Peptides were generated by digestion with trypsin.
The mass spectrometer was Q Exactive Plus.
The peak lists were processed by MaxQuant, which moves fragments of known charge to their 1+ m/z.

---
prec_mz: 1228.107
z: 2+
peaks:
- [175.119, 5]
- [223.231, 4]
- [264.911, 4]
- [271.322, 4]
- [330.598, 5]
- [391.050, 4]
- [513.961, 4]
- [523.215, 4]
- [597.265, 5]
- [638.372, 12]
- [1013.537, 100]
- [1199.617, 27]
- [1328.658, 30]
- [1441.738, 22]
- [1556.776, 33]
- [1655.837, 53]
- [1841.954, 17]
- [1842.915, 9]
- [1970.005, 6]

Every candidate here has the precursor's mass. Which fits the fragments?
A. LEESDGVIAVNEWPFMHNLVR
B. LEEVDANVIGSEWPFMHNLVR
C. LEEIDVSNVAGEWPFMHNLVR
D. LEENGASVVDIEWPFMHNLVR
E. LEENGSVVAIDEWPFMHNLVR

LEENGASVVDIEWPFMHNLVR, choice D. Matches among the b and y ions: 5 for A, 5 for B, 5 for C, 10 for D and 7 for E.

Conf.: 0.99
Peak assignments: 175.119 (y1), 638.372 (y5), 1013.537 (y8), 1199.617 (y9), 1328.658 (y10), 1441.738 (y11), 1556.776 (y12), 1655.837 (y13), 1841.954 (y15), 1970.005 (y17)